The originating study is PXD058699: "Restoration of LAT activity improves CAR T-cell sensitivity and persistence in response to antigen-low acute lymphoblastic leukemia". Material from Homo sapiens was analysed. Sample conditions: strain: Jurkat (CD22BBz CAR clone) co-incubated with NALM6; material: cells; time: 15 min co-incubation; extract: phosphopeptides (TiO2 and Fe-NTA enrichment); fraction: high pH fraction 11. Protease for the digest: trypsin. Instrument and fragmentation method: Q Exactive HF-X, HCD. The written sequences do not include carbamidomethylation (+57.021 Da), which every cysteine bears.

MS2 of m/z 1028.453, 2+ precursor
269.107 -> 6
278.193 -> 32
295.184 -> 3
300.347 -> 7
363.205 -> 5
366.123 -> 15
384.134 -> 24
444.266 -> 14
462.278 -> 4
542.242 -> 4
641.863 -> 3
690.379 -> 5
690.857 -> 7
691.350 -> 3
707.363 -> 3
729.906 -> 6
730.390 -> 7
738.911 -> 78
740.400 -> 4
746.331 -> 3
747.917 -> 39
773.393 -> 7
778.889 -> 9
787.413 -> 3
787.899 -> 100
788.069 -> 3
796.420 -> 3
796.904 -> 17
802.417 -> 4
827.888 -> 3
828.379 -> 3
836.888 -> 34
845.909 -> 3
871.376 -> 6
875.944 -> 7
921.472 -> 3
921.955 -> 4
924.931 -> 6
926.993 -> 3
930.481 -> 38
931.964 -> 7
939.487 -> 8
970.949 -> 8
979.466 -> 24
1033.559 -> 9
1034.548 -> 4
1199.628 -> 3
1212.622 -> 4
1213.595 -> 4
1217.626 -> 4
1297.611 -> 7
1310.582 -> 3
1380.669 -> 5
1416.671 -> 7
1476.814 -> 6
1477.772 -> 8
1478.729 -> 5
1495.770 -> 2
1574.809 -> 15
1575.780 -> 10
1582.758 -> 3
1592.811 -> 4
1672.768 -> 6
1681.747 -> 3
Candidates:
  HMDPPPAPVQDR(+6)S(ph)PS(ph)PR(+6): 90%
Modifications: a heavy SILAC label on R12, phosphorylation on S13, phosphorylation on S15 and a heavy SILAC label on R17
Formula: C68[13C]12H128N26O31P2S
Calculated monoisotopic mass: 2054.8837 Da
Matched intensity: 42%
Source protein: Microtubule-associated protein 1B (MAP1B, P46821)
Residues the ladder does not order: H1-M2, P4-A7, P8-S13, P14-S15, P16-R17
Assigned peaks:
ion	m/z
y14-H3PO4++	787.90
y14++	836.89
y2	278.19
prec-H3PO4++	979.47
b3	384.13
b3-H2O	366.12
y4-H3PO4	444.27
y6-H3PO4	773.39
b13-H3PO4	1416.67
y14	1672.77
b2	269.11
int. PPPA	363.21
y4	542.24
y14-NH3++	828.38
y14-H2O++	827.89
y10	1310.58
b7	746.33